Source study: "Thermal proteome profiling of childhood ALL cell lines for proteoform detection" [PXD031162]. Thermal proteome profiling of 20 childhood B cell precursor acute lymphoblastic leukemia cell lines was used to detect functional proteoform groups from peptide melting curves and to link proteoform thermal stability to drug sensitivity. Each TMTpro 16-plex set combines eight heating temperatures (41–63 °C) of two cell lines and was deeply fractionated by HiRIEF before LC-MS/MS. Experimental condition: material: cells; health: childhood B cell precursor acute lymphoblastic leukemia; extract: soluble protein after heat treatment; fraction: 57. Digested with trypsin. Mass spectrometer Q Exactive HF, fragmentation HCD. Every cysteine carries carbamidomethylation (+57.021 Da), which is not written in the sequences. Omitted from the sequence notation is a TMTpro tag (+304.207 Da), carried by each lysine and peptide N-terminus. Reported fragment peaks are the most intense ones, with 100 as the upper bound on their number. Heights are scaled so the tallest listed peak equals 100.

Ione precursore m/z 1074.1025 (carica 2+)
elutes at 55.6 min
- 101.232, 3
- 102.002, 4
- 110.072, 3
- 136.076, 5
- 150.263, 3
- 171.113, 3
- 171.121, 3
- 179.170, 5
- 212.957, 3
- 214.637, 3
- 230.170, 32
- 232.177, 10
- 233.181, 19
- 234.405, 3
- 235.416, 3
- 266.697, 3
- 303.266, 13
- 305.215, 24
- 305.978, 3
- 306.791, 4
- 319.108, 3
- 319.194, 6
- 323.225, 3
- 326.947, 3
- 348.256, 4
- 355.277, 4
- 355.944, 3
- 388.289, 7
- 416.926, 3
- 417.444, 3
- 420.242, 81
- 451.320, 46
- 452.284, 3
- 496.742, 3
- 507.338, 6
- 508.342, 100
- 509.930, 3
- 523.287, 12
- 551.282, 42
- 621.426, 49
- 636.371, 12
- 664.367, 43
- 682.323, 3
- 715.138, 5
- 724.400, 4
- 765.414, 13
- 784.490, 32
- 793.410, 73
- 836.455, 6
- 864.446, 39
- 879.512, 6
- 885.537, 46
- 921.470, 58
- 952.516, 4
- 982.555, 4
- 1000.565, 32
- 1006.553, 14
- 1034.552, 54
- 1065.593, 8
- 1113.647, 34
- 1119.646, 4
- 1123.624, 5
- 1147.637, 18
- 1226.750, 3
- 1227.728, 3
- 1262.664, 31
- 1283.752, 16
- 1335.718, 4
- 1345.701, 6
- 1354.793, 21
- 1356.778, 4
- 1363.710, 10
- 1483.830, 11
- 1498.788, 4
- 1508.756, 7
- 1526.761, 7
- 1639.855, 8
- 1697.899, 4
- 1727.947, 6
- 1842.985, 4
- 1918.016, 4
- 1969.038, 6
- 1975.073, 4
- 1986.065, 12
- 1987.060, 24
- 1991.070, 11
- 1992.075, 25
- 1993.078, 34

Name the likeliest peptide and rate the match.
DMLEAGILDTYLGK
Confidence: very strong, 99%
Runners-up: none in contention

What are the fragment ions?
508.34 -> y_2, 420.24 -> b_1, 793.41 -> b_4, 921.47 -> b_6, 1034.55 -> b_7, 621.43 -> y_3, 451.32 -> y_1, 885.54 -> y_5, 664.37 -> b_3, 551.28 -> b_2, 864.45 -> b_5, 1113.65 -> y_7, 784.49 -> y_4, 1000.57 -> y_6, 1262.66 -> b_9, 305.22 -> whole tag, 1354.79 -> y_10, 1147.64 -> b_8, 1283.75 -> y_9, 1006.55 -> a_7, 765.41 -> a_4, 636.37 -> a_3, 523.29 -> a_2, 1483.83 -> y_11, 1363.71 -> b_10, 1639.86 -> b_12, 1065.59 -> prec-NH3^2+, 1508.76 -> b_11-H2O, 1526.76 -> b_11, 1727.95 -> y_13, 836.46 -> a_5, 1345.70 -> b_10-H2O, 136.08 -> immonium Y, 982.56 -> y_6-H2O, 1119.65 -> a_8, 1498.79 -> a_11, 1335.72 -> a_10, 171.11 -> int GI